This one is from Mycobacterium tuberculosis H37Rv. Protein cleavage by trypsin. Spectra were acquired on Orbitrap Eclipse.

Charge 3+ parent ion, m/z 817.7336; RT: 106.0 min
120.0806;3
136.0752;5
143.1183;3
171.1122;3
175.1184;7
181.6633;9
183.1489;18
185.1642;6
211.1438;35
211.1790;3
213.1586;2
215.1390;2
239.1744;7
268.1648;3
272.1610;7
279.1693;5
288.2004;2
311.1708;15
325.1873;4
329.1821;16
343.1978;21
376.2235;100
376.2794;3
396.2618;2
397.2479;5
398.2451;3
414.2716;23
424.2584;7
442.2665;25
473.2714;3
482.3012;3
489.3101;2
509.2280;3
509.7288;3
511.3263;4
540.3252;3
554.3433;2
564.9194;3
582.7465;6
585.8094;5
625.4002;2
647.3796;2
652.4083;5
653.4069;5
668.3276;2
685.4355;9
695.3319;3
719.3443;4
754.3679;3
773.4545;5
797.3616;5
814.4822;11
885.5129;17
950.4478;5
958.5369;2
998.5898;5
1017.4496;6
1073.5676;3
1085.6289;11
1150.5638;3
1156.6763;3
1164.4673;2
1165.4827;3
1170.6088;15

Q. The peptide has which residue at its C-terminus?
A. R (arginine).

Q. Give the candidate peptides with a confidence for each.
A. M[+15.9949]VHNGIEYGM[+15.9949]MASLAEGLNILR
P(correct): 0.95

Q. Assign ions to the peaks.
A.
imm Y 136.0752
y1 175.1184
y2 288.2004
b9++ 509.2280
b9++ isotope 509.7288
b10++ 582.7465
b6 668.3276
y6 685.4355
b7 797.3616
y7 814.4822
y8 885.5129
y9 998.5898
b9 1017.4496
y10 1085.6289
y11 1156.6763
b10 1164.4673

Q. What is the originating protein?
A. Probable 6-phosphogluconate dehydrogenase,decarboxylating Gnd2 (gnd2, O06574), residues 191 to 212.